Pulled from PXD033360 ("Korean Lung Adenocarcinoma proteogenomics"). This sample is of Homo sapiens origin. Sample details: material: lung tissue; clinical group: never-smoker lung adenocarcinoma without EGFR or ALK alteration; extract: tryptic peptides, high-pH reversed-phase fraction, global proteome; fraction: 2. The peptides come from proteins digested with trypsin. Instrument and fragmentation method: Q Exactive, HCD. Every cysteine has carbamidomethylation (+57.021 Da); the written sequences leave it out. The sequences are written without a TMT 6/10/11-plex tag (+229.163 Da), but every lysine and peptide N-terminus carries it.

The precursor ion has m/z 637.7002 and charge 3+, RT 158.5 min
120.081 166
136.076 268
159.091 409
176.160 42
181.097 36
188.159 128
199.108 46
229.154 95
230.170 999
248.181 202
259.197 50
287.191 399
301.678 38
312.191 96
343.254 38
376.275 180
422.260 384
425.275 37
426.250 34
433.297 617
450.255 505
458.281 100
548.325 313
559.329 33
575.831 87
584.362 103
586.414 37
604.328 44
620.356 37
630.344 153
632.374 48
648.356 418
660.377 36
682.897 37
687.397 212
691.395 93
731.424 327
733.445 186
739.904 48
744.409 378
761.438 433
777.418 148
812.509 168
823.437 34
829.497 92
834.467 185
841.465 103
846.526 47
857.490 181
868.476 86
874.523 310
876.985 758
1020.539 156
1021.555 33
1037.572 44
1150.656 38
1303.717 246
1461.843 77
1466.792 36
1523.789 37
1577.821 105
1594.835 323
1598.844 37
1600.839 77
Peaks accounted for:
120.081 immonium F
136.076 immonium Y
159.091 immonium W
181.097 int PT-H2O
199.108 int PT
230.170 intact tag
259.197 a1
287.191 b1
312.191 int PTL
376.275 y1
422.260 a2
425.275 int PTLL
426.250 y5 2+
433.297 y2
450.255 b2
548.325 y3
575.831 y7 2+
620.356 a4
630.344 b4-H2O
632.374 y8 2+
648.356 b4
682.897 y9 2+
687.397 y4-NH3
731.424 y10 2+
733.445 a5
739.904 b10 2+
761.438 b5
834.467 y5-NH3
846.526 a6
874.523 b6
1020.539 y6-NH3
1037.572 y6
1150.656 y7
1461.843 y10
Proposed peptide: GYPTLLWFRDGK
Certainty: 99%
Calculated mass: 1910.0820 Da
Matched intensity: 66%
Order not fixed by the main ion series: F8-R9